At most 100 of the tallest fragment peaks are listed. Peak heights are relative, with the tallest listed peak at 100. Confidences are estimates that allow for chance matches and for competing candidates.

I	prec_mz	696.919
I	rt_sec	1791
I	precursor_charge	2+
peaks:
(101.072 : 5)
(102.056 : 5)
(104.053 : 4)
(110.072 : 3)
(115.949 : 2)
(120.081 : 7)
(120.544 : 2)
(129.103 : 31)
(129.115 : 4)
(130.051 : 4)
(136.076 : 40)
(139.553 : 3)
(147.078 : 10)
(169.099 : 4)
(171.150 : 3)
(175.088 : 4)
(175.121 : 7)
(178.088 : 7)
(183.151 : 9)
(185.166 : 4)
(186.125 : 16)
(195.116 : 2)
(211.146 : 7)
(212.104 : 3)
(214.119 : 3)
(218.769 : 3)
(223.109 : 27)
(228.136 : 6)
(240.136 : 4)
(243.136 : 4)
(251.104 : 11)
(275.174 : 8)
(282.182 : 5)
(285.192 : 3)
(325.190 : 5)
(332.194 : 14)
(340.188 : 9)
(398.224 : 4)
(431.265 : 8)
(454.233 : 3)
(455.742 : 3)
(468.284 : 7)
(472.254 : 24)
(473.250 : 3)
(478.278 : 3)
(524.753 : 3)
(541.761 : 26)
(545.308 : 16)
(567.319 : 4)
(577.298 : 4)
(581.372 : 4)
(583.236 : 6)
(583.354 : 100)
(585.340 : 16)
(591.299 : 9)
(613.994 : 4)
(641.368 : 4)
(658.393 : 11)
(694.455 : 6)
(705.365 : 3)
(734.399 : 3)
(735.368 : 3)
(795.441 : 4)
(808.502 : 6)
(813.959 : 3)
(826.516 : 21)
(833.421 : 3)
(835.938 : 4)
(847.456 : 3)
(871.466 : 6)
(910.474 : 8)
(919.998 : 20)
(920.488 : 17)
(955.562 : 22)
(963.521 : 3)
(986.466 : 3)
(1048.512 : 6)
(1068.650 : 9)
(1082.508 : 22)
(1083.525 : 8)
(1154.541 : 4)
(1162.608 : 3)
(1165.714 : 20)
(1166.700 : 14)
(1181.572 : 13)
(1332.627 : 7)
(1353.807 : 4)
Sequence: GGIPIEKLIPAER
Conf.: 0.99
Calculated monoisotopic mass: 1391.8136 Da; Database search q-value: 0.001; Residues whose order the peaks leave open: G1-I3, K7-L8, P10-E12
Peaks accounted for: 102.056 imm(E); 129.115 imm(R); 175.121 y1; 228.136 b3; 282.182 int IPA; 325.190 b4; 340.188 int PIE; 468.284 int PIEK; 472.254 y4; 478.278 y8++; 567.319 b6; 581.372 int PIEKL; 583.354 y10++; 585.340 y5; 694.455 int PIEKLI; 808.502 b8; 826.516 y7; 955.562 y8; 1068.650 y9; 1165.714 y10

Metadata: The origin of the sample is Desulfofundulus sp. TPOSR. Experimental condition: strain: TPOSR (DSM 110707); genome: GCF_011393055.1; material: cells; treatment: methanol (20 mM) as electron donor; time: mid-exponential phase. The protease used was trypsin. Mass spectrometer Orbitrap Exploris 480, fragmentation HCD.